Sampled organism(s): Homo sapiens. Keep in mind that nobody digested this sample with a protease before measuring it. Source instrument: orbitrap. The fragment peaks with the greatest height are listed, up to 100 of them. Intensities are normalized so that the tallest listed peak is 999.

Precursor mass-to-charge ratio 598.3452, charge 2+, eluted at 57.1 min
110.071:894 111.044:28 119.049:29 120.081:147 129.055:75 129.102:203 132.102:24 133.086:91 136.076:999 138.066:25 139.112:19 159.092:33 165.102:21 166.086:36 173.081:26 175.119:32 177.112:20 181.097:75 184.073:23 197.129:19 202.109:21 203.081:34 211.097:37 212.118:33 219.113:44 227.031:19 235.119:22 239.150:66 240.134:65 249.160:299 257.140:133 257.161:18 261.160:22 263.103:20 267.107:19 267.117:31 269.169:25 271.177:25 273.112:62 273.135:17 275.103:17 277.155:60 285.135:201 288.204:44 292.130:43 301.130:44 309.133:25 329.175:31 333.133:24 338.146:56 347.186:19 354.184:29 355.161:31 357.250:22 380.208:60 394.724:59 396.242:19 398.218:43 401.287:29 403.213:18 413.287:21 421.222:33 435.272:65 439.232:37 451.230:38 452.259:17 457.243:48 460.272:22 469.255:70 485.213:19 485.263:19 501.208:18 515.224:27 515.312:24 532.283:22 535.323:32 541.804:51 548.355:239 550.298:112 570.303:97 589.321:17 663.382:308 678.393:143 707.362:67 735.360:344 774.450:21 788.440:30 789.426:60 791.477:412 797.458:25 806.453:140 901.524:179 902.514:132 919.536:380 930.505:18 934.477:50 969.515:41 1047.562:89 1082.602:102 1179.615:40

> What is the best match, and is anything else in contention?
LYQKDFLRI (confidence 0.99)

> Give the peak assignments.
immonium F at 120.081, y1 at 132.102, immonium Y at 136.076, a2 at 249.160, internal-QK at 257.161, internal-FL at 261.160, internal-DF at 263.103, y2-NH3 at 271.177, b2 at 277.155, y2 at 288.204, internal-YQ at 292.130, y6²⁺ at 396.242, y3 at 401.287, y7²⁺ at 460.272, y8²⁺ at 541.804, y4 at 548.355, y5 at 663.382, y6-NH3 at 774.450, y6 at 791.477, y7-H2O at 901.524, y7-NH3 at 902.514, y7 at 919.536, b8-NH3 at 1047.562, y8 at 1082.602

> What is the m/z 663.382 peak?
That's y5 at m/z 663.382, in other words the last 5 residues (DFLRI), charge 1+.

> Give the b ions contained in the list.
b2.